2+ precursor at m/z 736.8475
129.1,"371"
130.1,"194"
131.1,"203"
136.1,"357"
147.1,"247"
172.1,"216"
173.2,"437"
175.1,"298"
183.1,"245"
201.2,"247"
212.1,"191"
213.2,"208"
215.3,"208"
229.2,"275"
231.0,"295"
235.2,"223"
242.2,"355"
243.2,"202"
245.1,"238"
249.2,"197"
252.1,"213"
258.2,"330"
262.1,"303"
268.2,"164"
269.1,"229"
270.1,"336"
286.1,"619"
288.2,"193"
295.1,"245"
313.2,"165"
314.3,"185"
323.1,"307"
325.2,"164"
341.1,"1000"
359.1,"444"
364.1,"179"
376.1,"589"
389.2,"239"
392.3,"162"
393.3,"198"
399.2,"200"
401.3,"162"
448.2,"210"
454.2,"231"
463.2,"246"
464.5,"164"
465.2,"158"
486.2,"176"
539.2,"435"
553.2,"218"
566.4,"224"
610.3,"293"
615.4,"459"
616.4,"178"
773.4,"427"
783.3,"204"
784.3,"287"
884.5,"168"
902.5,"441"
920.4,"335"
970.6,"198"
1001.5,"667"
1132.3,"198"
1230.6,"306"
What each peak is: {"129.1": "y1-H2O", "136.1": "Imm-Y", "147.1": "y1", "173.2": "a2", "183.1": "b2-H2O", "245.1": "y2-NH3", "262.1": "y2", "270.1": "b3-H2O", "288.2": "b3", "341.1": "b4-H2O", "359.1": "b4", "376.1": "y3", "454.2": "b5-H2O", "539.2": "y4", "553.2": "b6-H2O", "610.3": "y5", "773.4": "y6", "902.5": "y7", "1001.5": "y8"}
Candidate peptides:
#1 EASAIVEYAYNDK (confidence 0.99)
Mods: none; Formula: C65H97N15O24; Organism: Homo sapiens; Peptide ends: one end was not made by the enzyme

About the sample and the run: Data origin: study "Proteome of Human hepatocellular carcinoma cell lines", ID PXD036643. The sample derives from Homo sapiens. The sample: run type: fraction series; strain: HCCLM3; material: cultured cells; health: hepatocellular carcinoma; medium: DMEM with 10% fetal bovine serum; extract: whole-cell lysate tryptic peptides, high-pH reversed-phase fractionated; fraction: 2. Proteins were subjected to digestion with trypsin. Instrument used: Q Exactive HF. Fragmentation used: HCD. Expect fragment mass errors of up to 0.5 m/z.